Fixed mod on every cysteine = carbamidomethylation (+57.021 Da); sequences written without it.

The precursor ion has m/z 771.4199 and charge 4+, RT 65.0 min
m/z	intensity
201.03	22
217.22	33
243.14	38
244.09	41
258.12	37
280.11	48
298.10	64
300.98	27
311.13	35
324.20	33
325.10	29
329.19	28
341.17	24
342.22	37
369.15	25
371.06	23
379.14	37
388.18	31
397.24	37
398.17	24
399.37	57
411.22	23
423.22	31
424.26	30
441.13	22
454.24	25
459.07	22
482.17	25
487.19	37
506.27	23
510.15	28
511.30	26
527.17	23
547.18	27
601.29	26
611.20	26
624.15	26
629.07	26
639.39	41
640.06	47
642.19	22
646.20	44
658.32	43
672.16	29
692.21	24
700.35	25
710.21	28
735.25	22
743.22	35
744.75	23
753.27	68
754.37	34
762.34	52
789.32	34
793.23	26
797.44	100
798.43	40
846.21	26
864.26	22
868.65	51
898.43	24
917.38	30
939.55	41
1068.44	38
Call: IGM[Oxidation]TQVFAENGDLIPVTVIEAAPNVVLQK
Confidence in the match: good, 90%
Formula: C138H228N34O43S; Precursor mass error: +2.7 ppm; Intensity explained: 32%; Cleavages seen: 12 of 28; Protein: Large ribosomal subunit protein uL3 (rplC, P42920)
Peak assignments: 371.06 y3-17, 388.18 y3, 399.37 y7^2, 487.19 y4, 547.18 b5, 646.20 b6, 700.35 y6, 753.27 b14^2, 789.32 y15^2, 793.23 b7, 797.44 y7, 798.43 y7+i, 846.21 y16^2 or b8-18, 864.26 b8, 868.65 y8, 939.55 y9, 1068.44 y10

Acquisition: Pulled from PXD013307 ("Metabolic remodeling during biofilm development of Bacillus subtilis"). The sample is from Bacillus subtilis subsp. subtilis NCIB 3610 = ATCC 6051 = DSM 10. Recorded for this sample: strain: NCIB 3610; material: pellicle biofilm cells; time: 28 h. Proteolysis was carried out with trypsin. Fragment ions were generated by HCD. The fragment scans are low resolution (about ±0.5 m/z).